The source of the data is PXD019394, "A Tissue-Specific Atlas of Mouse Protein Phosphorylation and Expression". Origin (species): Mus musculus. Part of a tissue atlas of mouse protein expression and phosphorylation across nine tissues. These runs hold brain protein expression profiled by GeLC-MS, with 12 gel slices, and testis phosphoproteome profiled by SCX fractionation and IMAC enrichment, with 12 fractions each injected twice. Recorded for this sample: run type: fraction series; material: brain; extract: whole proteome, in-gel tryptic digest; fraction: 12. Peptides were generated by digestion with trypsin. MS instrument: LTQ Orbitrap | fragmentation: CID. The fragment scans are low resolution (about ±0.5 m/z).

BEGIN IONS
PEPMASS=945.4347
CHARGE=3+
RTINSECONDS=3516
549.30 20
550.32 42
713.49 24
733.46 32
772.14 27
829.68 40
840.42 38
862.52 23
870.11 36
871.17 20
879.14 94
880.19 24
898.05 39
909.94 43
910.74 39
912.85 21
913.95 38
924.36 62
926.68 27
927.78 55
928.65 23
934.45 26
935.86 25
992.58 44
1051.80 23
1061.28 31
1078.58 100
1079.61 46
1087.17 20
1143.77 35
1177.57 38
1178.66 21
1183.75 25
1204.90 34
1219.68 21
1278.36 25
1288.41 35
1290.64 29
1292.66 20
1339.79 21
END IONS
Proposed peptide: SPQRPFPM[Oxidation]IDENNDVSEEALSSDIK, 90%
Theoretical neutral mass: 2833.3076 Da
Matched intensity: 50%
Bond coverage: 10 of 24
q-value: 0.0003
Order taken from the database: S1-R4, P5-F6, P7-N13, S16-E17, S21-D23, I24-K25
Peak assignments: y5 at 549.30, y7 at 733.46, y8 at 862.52, y10 at 1078.58, y11 at 1177.57, y12 at 1292.66, y19++ at 1061.28, y21++ at 1183.75, b6 at 713.49, b13++ at 772.14, b14++ at 829.68, b15++ at 879.14, b18++ at 1051.80, b19++ at 1087.17, b20++ at 1143.77, b23++ at 1288.41, b15-H2O++ at 870.11, y10 13C at 1079.61, y11 13C at 1178.66